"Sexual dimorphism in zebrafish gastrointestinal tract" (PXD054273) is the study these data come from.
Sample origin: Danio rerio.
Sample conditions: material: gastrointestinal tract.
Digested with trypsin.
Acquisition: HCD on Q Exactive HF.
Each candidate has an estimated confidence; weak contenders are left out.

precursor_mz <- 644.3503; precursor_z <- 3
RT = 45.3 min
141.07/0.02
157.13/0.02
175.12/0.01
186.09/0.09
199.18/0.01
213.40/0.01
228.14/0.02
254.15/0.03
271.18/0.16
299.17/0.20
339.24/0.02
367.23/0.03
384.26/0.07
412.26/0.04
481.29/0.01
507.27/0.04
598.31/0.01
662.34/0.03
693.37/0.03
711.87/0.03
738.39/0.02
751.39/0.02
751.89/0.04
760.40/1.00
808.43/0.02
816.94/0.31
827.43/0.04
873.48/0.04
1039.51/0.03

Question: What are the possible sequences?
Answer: GGAILPVQRPDVTTTYSR
Confidence: 99%

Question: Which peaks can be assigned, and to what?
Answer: 175.12: y1 | 827.43: y7 | 1039.51: y9 | 598.31: y10^2+ | 662.34: y11^2+ | 711.87: y12^2+ | 760.40: y13^2+ | 816.94: y14^2+ | 873.48: y15^2+ | 186.09: b3 | 299.17: b4 | 412.26: b5 | 751.39: y13-18^2+ | 751.89: y13-17^2+ | 808.43: y14-17^2+ | 271.18: a4 | 384.26: a5 | 228.14: int. VQ | 481.29: int. PVQR | 693.37: int. PVQRPD

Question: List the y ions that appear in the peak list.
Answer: y1, y7, y9, y10, y11, y12, y13, y14 and y15.

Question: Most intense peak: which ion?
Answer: Peak m/z 760.40 -> y13^2+: the last 13 residues (PVQRPDVTTTYSR), charge 2+.